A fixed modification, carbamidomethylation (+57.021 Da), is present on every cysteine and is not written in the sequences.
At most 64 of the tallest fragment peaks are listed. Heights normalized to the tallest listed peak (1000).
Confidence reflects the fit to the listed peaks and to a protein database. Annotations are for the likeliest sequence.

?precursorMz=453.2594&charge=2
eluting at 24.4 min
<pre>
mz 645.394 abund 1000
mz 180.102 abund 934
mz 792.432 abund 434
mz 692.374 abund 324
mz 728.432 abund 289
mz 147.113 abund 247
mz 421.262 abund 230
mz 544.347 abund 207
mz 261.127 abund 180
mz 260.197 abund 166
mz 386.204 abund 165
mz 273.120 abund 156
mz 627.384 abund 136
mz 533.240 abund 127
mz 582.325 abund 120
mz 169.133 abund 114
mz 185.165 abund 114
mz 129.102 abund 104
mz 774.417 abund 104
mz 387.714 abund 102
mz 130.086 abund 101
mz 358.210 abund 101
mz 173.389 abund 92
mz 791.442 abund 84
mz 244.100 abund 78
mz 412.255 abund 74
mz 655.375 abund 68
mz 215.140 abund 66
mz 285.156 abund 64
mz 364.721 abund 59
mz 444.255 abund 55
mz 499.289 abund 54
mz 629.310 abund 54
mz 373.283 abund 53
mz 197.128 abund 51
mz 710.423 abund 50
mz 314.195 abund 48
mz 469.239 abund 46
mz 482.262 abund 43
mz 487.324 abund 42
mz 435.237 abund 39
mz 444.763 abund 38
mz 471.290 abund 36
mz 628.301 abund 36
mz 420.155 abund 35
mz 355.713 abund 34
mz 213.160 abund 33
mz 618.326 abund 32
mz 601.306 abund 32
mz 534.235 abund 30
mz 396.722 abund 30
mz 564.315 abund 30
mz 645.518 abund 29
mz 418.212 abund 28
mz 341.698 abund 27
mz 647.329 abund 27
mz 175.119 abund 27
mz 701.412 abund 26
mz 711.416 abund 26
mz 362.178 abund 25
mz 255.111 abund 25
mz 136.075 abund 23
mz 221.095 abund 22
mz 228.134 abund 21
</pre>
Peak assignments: y1 +K = 147.113 | y2 +L = 260.197 | y3 +I = 373.283 | y4 +N = 487.324 | y5 +G = 544.347 | y6 +T = 645.394 | y7 +M[+15.9949] = 792.432 | y7 2+ = 396.722 | b2 +LM[+15.9949] = 261.127 | b3 +T = 362.178 | b5 +GN = 533.240 | y1-H2O = 129.102 | y1-NH3 = 130.086 | y6-H2O = 627.384 | y6-H2O 2+ = 314.195 | y7-CH4SO = 728.432 | y7-H2O = 774.417 | y7-CH4SO 2+ = 364.721 | y7-H2O 2+ = 387.714 | b2-CH4SO = 197.128 | b5-CH4SO = 469.239 | b6-CH4SO = 582.325 | precursor-CH4SO 2+ = 421.262 | precursor-H2O 2+ = 444.255 | internal NI = 228.134 | internal TGN-H2O = 255.111 | internal TGN = 273.120 | internal GNI = 285.156 | internal TGNI = 386.204 | internal M[+15.9949]TGN = 420.155
Call: LM[+15.9949]TGNILK (prob. 0.99)
Calculated monoisotopic mass: 904.5052 Da | Error: -1.0 ppm | Explained intensity: 61% | Bonds covered: 7 of 7 | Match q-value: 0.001 | Protein match: N,N-dimethylformamidase beta subunit-like C-terminal domain-containing protein (FEAC_25180, A0A0D8FRJ6) | Protein positions: 513-520

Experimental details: Sample: Ferrimicrobium acidiphilum DSM 19497. Proteolysis: trypsin. Acquisition: HCD on Orbitrap Fusion.